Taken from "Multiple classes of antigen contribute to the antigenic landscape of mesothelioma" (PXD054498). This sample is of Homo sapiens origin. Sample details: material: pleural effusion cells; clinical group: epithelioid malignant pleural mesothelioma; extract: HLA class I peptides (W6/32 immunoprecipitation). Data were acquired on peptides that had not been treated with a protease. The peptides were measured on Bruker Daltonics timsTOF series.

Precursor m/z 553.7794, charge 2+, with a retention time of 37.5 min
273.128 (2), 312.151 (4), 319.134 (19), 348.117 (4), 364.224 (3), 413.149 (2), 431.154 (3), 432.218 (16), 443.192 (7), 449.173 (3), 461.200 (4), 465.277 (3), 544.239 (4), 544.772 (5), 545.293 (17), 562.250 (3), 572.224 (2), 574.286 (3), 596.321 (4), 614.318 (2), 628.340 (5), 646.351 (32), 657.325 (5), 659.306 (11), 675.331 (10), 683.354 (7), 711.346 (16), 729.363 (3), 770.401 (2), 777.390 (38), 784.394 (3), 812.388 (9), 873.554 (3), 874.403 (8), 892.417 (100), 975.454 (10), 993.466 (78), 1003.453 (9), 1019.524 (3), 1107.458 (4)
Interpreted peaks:
319.134  y2
432.218  y3
545.293  y4
646.351  y5
777.390  y6
892.417  y7
993.466  y8
461.200  b4
562.250  b5
675.331  b6
628.340  y5-H2O
874.403  y7-H2O
975.454  y8-H2O
312.151  b3-H2O
443.192  b4-H2O
544.239  b5-H2O
657.325  b6-H2O
770.401  b7-H2O
544.772  parent-H2O++
348.117  internal-TDM
449.173  internal-TDMT
465.277  internal-TLLH
Ranking:
1) LTDMTLLHY (0.99)
Modifications: none
Chemical formula: C50H79N11O15S
Calculated monoisotopic mass: 1105.5478 Da
Explained intensity: 81%
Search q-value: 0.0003
Neutral mass: 1105.544 Da
Order taken from the database: H8-Y9